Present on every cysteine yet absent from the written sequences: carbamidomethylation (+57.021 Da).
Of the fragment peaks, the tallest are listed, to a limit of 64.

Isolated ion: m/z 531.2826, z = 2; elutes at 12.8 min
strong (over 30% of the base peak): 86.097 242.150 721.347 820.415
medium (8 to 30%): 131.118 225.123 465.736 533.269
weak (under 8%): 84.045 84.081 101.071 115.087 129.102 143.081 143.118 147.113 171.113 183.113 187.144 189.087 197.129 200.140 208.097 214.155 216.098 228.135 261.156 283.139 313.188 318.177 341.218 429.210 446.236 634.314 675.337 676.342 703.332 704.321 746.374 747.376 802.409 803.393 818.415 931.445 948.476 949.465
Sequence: IQVSTSQGNK
Chance of being right: 99%
Formula: C43H76N14O17
Mass error: -0.6 ppm
Explained intensity: 83%
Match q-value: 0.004
Precursor neutral mass: 1060.551 Da
Termini: one end was not made by the enzyme
Residues whose order the peaks leave open: none
Peaks accounted for:
84.045 → immonium Q-NH3
84.081 → immonium K-NH3
86.097 → immonium L/I
101.071 → immonium Q
129.102 → y1-H2O
147.113 → y1
189.087 → internal ST
200.140 → internal QV-CO
214.155 → a2
216.098 → internal SQ
225.123 → b2-NH3
228.135 → internal QV
242.150 → b2
261.156 → y2
318.177 → y3
341.218 → b3
429.210 → y4-NH3
446.236 → y4
465.736 → y9-H2O++
533.269 → y5
634.314 → y6
703.332 → y7-H2O
704.321 → y7-NH3
721.347 → y7
802.409 → y8-H2O
803.393 → y8-NH3
820.415 → y8
931.445 → y9-NH3
948.476 → y9

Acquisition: Sample conditions: material: salivary glands (mature females); extract: soluble protein, trypsin digest. The peptides come from proteins digested with trypsin. Acquisition instrument: Q Exactive Plus.